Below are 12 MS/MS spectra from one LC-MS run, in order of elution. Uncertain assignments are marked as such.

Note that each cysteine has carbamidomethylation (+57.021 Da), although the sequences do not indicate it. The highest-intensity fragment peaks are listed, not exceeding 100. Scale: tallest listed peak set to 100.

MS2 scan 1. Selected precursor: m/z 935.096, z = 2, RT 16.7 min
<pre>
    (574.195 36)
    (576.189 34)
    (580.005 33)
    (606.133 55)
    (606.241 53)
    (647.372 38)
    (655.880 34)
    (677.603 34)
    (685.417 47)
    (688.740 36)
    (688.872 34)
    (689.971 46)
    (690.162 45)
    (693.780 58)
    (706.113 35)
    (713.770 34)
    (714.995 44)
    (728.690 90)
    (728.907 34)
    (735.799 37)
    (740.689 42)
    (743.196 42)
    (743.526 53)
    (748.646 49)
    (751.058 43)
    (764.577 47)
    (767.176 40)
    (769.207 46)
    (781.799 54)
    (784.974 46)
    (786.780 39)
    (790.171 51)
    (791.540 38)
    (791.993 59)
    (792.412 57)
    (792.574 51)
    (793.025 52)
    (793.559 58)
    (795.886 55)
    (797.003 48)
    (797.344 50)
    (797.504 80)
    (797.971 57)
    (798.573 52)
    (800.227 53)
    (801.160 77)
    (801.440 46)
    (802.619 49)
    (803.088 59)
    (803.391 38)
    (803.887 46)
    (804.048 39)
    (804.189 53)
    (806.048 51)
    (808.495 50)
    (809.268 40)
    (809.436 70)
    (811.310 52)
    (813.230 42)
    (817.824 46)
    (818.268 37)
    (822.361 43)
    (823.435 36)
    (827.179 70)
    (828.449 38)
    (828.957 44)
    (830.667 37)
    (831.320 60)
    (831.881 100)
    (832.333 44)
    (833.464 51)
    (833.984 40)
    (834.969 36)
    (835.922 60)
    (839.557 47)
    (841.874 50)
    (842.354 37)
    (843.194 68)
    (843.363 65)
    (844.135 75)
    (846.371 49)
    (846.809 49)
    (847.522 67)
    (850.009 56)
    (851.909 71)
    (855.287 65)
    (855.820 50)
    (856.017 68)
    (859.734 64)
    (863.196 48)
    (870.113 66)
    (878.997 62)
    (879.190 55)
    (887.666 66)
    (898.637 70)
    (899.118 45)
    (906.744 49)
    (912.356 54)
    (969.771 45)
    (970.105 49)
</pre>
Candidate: unidentified

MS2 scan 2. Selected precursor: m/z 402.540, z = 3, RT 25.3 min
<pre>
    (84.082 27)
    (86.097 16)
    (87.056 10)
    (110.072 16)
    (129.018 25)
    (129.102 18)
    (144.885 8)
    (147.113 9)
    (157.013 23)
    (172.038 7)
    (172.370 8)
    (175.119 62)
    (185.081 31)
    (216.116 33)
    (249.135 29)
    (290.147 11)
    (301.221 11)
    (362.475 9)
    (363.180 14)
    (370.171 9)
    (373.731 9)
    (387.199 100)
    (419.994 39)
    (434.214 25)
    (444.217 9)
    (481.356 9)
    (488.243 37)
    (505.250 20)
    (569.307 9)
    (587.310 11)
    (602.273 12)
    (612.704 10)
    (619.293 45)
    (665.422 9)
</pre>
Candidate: no reliable match

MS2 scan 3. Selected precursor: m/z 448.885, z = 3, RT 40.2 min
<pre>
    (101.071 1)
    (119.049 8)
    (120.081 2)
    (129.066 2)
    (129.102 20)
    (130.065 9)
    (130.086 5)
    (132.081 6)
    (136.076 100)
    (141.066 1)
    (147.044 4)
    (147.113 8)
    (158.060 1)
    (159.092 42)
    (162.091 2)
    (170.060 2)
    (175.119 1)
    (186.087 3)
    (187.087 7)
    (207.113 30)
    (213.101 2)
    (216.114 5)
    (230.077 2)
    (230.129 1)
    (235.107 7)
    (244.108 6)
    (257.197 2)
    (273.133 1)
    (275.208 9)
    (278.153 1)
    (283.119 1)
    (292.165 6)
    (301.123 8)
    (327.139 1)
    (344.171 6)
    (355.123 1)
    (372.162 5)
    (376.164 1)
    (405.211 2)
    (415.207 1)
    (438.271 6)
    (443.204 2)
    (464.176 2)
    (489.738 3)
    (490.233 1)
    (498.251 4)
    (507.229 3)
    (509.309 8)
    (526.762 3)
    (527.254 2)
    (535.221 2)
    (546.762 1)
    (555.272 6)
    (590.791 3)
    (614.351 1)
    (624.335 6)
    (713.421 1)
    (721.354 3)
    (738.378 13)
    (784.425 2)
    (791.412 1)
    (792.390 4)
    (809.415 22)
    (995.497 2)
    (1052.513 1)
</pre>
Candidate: no confident match
Part of the spectrum fits: YAGGWANDAYKK, 3+, precursor 448.55. Ions: 147.113 (y1), 235.107 (b2), 275.208 (y2), 438.271 (y3), 509.309 (y4), 624.335 (y5), 738.378 (y6), 809.415 (y7), 995.497 (y8), 1052.513 (y9)

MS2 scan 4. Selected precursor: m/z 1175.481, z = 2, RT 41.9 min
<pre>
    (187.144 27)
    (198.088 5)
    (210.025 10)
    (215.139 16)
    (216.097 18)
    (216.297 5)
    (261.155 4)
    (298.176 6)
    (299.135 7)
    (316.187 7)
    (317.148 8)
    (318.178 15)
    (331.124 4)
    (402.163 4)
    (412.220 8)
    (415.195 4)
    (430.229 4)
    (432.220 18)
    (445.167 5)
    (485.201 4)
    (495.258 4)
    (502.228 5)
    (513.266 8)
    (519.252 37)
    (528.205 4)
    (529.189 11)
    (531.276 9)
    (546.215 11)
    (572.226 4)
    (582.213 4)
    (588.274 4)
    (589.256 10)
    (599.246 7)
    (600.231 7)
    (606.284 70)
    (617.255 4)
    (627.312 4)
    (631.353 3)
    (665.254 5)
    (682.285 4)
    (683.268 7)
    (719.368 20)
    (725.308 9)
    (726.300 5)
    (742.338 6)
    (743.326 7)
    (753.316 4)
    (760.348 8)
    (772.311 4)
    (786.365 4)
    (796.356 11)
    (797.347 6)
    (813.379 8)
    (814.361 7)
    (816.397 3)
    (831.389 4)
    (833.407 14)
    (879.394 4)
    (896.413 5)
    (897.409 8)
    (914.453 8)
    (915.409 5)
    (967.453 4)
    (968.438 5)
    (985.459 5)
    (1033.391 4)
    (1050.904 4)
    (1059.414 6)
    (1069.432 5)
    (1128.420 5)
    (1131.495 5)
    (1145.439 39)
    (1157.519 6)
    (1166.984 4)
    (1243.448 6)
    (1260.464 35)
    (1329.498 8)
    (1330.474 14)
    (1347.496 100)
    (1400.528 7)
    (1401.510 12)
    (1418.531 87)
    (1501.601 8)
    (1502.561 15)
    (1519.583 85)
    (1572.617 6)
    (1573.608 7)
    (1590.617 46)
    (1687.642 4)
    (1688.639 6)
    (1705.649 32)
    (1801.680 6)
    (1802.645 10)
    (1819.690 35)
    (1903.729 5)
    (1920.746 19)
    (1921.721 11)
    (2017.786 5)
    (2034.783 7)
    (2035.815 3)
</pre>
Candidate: no confident match

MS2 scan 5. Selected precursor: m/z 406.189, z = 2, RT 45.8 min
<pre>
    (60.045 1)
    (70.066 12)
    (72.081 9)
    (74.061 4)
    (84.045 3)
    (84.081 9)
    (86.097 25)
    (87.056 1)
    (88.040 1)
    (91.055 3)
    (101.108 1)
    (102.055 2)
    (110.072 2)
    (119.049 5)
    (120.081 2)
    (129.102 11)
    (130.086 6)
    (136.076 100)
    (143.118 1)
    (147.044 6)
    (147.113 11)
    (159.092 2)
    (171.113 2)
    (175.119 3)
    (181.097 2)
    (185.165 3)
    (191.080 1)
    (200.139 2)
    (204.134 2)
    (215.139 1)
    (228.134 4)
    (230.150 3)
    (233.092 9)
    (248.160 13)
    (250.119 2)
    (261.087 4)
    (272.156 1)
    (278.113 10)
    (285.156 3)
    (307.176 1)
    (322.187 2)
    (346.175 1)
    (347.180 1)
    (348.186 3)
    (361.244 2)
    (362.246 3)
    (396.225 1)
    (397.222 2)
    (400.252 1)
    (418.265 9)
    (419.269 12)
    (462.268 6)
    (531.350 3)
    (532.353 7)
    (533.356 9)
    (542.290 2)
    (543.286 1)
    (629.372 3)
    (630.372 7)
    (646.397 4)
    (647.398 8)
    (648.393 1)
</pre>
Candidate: unknown

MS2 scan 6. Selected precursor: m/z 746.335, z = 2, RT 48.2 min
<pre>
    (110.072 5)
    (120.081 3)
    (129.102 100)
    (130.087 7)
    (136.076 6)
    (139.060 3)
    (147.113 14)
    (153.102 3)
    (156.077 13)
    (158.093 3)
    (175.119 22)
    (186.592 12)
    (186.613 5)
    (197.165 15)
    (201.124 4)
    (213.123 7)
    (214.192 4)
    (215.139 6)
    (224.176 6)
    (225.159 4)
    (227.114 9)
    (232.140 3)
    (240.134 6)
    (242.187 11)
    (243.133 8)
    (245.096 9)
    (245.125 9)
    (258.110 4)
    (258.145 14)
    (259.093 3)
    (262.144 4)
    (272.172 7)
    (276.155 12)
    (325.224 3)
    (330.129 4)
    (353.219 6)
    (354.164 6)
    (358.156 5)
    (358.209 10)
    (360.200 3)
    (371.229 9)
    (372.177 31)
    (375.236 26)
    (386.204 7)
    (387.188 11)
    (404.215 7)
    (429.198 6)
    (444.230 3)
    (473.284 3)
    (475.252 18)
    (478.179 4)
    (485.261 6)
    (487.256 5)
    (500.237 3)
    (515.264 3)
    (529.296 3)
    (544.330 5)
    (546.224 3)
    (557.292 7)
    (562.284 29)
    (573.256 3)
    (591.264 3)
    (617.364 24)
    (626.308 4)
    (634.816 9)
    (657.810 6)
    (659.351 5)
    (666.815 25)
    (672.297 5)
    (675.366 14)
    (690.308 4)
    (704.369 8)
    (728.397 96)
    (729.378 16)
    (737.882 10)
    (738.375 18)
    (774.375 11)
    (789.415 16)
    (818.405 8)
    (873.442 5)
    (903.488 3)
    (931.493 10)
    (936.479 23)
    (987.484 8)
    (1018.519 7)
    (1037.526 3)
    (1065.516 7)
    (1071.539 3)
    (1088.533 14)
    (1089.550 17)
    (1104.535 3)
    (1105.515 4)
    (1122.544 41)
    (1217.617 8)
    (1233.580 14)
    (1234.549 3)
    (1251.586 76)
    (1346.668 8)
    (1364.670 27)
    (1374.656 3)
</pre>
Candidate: no reliable match
Part of the spectrum fits: KIEGEFNLSAQEK, 2+, precursor 746.89. Ions: 147.113 (y1), 242.187 (b2), 276.155 (y2), 371.229 (b3), 404.215 (y3), 475.252 (y4), 557.292 (b5), 562.284 (y5), 675.366 (y6), 789.415 (y7), 818.405 (b7), 931.493 (b8), 936.479 (y8), 1018.519 (b9), 1065.516 (y9), 1089.550 (b10), 1122.544 (y10), 1217.617 (b11), 1251.586 (y11), 1364.670 (y12)

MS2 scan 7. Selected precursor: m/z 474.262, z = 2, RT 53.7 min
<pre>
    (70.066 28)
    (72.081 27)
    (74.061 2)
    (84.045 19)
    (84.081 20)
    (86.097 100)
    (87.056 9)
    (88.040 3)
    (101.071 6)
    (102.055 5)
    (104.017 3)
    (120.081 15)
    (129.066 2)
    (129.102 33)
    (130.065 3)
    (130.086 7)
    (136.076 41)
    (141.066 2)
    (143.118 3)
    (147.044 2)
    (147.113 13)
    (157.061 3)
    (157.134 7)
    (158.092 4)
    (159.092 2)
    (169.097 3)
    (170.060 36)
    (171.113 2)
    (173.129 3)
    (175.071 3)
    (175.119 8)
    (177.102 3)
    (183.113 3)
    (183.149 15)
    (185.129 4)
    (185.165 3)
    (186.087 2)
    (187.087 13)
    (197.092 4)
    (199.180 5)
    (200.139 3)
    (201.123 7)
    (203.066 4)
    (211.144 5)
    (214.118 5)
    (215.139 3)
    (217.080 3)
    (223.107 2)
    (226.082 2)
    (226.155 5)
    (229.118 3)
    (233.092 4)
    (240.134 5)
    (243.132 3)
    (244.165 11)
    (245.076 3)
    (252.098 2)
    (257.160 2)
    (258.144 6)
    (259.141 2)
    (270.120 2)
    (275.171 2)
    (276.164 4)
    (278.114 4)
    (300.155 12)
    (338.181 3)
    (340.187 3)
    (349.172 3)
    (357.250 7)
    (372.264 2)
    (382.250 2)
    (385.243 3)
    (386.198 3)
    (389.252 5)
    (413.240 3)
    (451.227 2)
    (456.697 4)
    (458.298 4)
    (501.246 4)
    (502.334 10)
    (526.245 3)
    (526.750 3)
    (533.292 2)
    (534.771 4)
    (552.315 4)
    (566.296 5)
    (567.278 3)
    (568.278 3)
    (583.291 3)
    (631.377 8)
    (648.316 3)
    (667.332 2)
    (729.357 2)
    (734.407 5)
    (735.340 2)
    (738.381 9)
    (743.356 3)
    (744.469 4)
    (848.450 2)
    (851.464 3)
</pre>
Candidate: no confident match

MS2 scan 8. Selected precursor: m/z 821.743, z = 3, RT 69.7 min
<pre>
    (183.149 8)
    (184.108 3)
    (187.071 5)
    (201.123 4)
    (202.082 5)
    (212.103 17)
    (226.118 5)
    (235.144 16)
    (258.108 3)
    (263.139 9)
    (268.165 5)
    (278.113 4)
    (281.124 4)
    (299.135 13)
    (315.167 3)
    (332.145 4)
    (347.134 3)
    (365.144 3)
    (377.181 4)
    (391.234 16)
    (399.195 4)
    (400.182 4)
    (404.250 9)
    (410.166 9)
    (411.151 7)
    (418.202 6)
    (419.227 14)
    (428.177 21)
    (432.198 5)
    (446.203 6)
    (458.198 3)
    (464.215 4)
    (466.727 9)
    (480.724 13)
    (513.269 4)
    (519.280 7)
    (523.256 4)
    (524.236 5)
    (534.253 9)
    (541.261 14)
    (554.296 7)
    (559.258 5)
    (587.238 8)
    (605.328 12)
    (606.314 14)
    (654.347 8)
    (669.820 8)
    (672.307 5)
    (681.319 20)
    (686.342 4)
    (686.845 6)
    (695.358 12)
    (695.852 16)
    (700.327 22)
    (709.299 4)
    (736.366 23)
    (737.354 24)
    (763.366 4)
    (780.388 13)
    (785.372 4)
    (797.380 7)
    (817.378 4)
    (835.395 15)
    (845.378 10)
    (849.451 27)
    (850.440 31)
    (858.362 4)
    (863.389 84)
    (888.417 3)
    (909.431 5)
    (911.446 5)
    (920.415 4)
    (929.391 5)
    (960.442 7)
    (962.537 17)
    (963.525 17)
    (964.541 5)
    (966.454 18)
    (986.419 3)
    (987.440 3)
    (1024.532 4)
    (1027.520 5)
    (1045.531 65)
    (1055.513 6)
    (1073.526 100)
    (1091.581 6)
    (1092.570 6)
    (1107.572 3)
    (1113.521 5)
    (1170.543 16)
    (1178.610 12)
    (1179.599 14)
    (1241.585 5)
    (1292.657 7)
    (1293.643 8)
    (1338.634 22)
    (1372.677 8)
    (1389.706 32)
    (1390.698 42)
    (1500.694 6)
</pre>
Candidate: unknown

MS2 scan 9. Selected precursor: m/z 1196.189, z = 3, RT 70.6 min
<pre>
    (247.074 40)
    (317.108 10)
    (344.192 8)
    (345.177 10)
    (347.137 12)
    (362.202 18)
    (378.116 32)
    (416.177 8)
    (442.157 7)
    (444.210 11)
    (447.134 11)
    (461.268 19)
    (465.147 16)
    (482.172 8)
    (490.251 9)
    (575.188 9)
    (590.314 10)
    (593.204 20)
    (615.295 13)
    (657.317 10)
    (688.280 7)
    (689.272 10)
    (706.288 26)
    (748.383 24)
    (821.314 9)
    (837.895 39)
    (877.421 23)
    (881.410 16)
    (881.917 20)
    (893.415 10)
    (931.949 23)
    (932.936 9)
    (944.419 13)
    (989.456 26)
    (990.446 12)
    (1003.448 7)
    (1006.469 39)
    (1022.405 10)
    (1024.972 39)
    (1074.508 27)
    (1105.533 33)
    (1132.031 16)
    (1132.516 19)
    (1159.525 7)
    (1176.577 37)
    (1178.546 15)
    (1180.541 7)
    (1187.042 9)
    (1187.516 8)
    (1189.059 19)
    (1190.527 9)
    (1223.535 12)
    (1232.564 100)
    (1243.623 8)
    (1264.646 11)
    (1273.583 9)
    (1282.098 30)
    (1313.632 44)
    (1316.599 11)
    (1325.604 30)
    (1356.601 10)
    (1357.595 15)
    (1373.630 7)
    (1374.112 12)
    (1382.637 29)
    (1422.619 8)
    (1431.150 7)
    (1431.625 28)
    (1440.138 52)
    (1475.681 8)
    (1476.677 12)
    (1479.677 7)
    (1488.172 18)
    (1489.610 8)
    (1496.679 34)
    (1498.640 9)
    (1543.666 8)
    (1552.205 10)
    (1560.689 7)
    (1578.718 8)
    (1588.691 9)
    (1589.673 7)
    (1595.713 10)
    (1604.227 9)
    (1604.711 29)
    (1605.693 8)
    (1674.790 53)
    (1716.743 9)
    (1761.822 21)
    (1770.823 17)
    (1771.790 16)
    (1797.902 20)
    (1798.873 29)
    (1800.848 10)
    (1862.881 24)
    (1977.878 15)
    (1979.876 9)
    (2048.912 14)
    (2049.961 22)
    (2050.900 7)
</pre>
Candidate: not identified
Part of the spectrum fits: DMMSQLDNSVSNDVADTSPTYHAVEEGTEVQSK, 3+, precursor 1195.52. Ions: 247.074 (b2), 362.202 (y3), 378.116 (b3), 465.147 (b4), 590.314 (y5), 593.204 (b5), 706.288 (b6), 748.383 (y7), 821.314 (b7), 877.421 (y8), 1006.469 (y9), 1105.533 (y10), 1176.577 (y11), 1313.632 (y12), 1674.790 (y15), 1761.822 (y16), 1862.881 (y17)

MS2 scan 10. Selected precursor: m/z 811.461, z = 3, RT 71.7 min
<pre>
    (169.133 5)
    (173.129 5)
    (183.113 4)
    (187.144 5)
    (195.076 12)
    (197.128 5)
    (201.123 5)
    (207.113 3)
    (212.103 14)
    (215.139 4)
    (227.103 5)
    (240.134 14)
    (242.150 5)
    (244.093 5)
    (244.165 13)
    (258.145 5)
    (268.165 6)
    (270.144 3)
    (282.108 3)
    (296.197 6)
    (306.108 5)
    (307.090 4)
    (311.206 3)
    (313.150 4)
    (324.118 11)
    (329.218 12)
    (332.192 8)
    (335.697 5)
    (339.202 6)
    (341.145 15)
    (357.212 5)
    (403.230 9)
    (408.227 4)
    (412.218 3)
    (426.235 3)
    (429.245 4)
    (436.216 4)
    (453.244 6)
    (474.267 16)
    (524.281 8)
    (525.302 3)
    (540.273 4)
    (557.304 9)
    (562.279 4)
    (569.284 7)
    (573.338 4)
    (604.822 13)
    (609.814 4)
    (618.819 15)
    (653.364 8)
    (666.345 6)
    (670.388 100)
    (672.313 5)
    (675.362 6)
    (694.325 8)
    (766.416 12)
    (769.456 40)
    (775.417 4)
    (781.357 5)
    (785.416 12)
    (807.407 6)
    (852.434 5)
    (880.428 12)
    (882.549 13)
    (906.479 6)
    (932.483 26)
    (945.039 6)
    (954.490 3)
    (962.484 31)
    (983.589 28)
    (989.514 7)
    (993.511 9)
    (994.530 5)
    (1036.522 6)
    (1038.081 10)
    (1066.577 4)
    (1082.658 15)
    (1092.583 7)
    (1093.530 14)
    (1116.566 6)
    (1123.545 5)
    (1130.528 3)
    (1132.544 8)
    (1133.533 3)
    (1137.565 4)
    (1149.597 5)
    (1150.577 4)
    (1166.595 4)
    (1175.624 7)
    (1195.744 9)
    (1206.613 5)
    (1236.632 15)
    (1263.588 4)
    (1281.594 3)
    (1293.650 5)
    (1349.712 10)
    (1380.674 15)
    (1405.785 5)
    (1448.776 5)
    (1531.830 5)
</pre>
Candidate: no reliable match
Part of the spectrum fits: LSGVSVAQSGHNVLVTIVPVAANAK, 3+, precursor 811.12. Ions: 201.123 (b2), 258.145 (b3), 332.192 (y3), 357.212 (b4), 403.230 (y4), 474.267 (y5), 573.338 (y6), 670.388 (y7), 769.456 (y8), 983.589 (y10), 1082.658 (y11), 1137.565 (b12), 1195.744 (y12), 1236.632 (b13), 1349.712 (b14)

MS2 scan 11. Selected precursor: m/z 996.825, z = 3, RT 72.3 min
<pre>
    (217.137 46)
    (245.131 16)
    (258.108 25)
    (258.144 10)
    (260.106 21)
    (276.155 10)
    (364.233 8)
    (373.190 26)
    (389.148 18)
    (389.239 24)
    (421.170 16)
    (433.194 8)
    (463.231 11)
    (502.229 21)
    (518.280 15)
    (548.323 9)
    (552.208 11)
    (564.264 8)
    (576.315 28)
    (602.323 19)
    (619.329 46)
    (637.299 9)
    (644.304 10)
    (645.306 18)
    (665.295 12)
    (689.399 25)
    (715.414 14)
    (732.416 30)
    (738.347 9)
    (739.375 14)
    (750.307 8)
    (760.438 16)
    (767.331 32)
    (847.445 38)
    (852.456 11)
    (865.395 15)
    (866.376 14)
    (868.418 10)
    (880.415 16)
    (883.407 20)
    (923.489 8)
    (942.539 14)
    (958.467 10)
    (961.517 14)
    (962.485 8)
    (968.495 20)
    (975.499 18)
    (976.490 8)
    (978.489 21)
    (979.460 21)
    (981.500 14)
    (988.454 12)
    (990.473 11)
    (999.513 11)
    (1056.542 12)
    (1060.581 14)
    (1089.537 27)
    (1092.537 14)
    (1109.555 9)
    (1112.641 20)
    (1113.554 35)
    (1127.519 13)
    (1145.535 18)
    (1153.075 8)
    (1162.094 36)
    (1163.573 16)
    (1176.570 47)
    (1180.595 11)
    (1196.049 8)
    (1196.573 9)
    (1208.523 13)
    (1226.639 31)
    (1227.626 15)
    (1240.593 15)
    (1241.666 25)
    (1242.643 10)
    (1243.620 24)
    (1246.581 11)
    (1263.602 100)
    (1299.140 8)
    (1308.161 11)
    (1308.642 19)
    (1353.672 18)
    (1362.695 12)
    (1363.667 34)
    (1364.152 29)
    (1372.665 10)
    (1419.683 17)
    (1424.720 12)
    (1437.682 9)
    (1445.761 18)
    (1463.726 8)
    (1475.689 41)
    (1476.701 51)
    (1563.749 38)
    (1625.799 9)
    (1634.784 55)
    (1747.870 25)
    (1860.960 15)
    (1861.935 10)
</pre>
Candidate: unidentified
Part of the spectrum fits: IMQEYPDLHLIASGGVSSNQDITELEK, 3+, precursor 996.49. Ions: 245.131 (b2), 276.155 (y2), 373.190 (b3), 389.239 (y3), 502.229 (b4), 518.280 (y4), 619.329 (y5), 665.295 (b5), 732.416 (y6), 847.445 (y7), 975.499 (y8), 1089.537 (y9), 1127.519 (b9), 1176.570 (y10), 1263.602 (y11), 1424.720 (b12), 1563.749 (y15), 1625.799 (b15), 1634.784 (y16), 1747.870 (y17), 1860.960 (y18)

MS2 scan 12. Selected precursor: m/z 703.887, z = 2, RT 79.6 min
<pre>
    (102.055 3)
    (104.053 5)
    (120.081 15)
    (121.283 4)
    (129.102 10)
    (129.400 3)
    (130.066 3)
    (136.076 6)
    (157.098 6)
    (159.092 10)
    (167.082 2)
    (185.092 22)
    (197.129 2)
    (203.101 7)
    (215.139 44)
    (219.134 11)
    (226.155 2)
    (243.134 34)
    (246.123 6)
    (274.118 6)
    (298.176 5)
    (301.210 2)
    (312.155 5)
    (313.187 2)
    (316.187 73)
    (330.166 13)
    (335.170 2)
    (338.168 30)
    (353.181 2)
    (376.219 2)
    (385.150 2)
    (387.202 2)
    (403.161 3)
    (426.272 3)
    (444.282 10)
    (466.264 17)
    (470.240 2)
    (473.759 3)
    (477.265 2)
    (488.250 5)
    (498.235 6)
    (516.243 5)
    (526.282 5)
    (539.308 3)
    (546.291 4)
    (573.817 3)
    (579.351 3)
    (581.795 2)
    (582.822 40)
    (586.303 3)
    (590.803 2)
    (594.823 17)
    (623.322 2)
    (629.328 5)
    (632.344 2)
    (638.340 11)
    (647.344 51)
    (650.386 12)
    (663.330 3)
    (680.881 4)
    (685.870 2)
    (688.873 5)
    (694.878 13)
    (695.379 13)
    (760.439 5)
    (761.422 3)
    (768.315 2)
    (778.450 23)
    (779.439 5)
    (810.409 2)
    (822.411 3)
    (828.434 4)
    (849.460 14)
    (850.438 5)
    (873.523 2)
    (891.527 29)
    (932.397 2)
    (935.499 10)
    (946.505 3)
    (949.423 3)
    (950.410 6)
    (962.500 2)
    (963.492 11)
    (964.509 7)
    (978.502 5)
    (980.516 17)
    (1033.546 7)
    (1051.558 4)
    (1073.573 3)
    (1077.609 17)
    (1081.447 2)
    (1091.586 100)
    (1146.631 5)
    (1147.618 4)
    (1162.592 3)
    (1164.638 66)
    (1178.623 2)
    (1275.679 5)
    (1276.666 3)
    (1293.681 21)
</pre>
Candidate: no reliable match

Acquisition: Sample: Segatella baroniae B14. The sample: strain: B14; material: cells; medium: M2-B. The enzyme used for digestion was trypsin. The measurements used Q Exactive HF as the mass spectrometer and HCD for fragmentation.